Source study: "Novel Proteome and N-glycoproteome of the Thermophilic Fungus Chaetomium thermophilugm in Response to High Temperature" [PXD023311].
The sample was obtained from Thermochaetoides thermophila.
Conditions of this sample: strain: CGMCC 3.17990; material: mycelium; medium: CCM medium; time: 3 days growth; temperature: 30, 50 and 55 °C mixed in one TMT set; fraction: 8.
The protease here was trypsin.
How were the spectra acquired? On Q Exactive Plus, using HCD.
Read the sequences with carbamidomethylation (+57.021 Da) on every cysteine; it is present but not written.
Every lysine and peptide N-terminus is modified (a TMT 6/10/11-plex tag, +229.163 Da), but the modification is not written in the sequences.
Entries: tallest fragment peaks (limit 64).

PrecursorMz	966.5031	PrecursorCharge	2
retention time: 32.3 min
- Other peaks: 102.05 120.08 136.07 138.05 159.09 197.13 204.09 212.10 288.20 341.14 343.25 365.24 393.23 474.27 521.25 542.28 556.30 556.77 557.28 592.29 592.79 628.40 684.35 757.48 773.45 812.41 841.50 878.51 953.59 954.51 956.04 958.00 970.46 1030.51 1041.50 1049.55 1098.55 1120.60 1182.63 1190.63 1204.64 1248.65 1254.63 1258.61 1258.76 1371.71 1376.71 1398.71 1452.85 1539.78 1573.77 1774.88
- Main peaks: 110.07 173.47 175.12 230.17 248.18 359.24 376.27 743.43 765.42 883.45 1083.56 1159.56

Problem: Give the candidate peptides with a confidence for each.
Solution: YYQQAFEVLSN[Deamidated]ALR 0.99

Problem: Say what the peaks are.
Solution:
| m/z | ion |
|---|---|
| 102.05 | E immonium |
| 120.08 | F immonium |
| 136.07 | Y immonium |
| 175.12 | y1 |
| 230.17 | cleaved tag |
| 288.20 | y2 |
| 359.24 | y3 |
| 365.24 | a1 |
| 393.23 | b1 |
| 474.27 | y4 |
| 556.30 | b2 |
| 684.35 | b3 |
| 773.45 | y7 |
| 812.41 | b4 |
| 883.45 | b5 |
| 958.00 | parent-NH3^2+ |
| 1030.51 | b6 |
| 1049.55 | y9 |
| 1120.60 | y10 |
| 1159.56 | b7 |
| 1248.65 | y11 |
| 1371.71 | b9 |
| 1376.71 | y12 |
| 1539.78 | y13 |
| 1573.77 | b11 |

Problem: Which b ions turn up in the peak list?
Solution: b1, b2, b3, b4, b5, b6, b7, b9 and b11.

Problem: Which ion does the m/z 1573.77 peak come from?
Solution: The signal at m/z 1573.77 corresponds to b11, namely the first 11 residues (YYQQAFEVLSN), charge 1+.